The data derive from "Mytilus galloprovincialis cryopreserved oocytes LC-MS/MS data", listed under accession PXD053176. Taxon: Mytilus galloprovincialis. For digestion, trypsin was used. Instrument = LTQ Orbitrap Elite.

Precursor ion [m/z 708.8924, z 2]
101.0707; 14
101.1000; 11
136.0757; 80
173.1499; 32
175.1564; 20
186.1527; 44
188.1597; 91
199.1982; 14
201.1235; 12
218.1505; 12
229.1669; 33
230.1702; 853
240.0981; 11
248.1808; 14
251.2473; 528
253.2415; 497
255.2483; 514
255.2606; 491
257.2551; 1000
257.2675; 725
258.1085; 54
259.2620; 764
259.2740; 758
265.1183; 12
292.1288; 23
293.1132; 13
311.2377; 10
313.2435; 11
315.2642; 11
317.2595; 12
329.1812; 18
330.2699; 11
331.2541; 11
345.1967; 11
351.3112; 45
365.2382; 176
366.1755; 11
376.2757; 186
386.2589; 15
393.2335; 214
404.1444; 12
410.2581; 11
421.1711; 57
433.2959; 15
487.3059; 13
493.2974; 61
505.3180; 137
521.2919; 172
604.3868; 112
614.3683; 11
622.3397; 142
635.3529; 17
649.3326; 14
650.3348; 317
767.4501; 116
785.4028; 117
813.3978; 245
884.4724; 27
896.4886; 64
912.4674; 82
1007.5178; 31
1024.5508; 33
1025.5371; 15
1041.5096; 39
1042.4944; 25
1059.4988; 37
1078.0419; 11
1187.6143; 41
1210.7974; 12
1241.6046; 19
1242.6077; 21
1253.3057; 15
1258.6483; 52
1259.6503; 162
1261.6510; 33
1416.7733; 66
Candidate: (tmt)-YQEYVEK(tmt) [99%]
Formula: C60[13C]8H103N11[15N]2O19
Theoretical neutral mass: 1415.7702 Da
Cleavages seen: 6 of 6
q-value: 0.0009
From protein: Epidermal growth factor receptor kinase substrate 8 (MGAL_10B049922, A0A8B6GM96)
Taxon: Mytilus galloprovincialis
Precursor neutral mass: 1415.770 Da
Ions assigned: 376.2757 -> y_1; 505.3180 -> y_2; 604.3868 -> y_3; 767.4501 -> y_4; 896.4886 -> y_5; 1024.5508 -> y_6; 393.2335 -> b_1; 521.2919 -> b_2; 650.3348 -> b_3; 813.3978 -> b_4; 912.4674 -> b_5; 1041.5096 -> b_6; 487.3059 -> y_2-18; 1007.5178 -> y_6-17; 365.2382 -> a_1; 493.2974 -> a_2; 622.3397 -> a_3; 785.4028 -> a_4; 884.4724 -> a_5; 1416.7733 -> p; 421.1711 -> internal QEY; 101.0707 -> immonium Q; 136.0757 -> immonium Y; 230.1702 -> cleaved tag